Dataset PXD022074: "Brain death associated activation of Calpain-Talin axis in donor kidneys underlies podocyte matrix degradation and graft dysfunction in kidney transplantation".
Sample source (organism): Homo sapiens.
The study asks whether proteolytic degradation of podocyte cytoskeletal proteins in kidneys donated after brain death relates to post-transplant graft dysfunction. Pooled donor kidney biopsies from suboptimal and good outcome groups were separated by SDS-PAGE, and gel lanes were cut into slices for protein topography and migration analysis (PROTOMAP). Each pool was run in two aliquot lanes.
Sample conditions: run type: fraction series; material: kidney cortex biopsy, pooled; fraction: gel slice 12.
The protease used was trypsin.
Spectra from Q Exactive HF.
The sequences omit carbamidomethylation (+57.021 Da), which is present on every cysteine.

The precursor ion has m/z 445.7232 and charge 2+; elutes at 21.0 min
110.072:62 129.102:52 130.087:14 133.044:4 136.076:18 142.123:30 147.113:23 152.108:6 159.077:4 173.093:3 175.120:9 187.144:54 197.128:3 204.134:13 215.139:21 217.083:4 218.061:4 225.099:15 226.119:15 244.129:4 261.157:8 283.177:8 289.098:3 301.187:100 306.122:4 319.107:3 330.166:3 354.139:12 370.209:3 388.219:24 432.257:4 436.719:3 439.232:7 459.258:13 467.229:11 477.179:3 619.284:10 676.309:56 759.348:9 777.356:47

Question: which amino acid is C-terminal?
K, that is, lysine.

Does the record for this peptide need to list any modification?
No, nothing to report.

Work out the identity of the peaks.
y1 +K = 147.113, y2 +G = 204.134, y3 +P = 301.187, y4 +S = 388.219, y5 +A = 459.258, y6 +C = 619.284, y7 +G = 676.309, y8 +T = 777.356, b2 +IT = 215.139, y1-H2O = 129.102, y1-NH3 = 130.087, y3-H2O = 283.177, y4-H2O = 370.209, y8-H2O = 759.348, b2-H2O = 197.128, a2 = 187.144, parent-H2O++ = 436.719, internal TG = 159.077, internal GC = 218.061, internal GCA = 289.098, internal TGC = 319.107, immonium C(cam) = 133.044

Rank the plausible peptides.
ITGCASPGK 0.99

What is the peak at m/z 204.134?
m/z 204.134 is labelled y2, which refers to the last 2 residues (GK), charge 1+.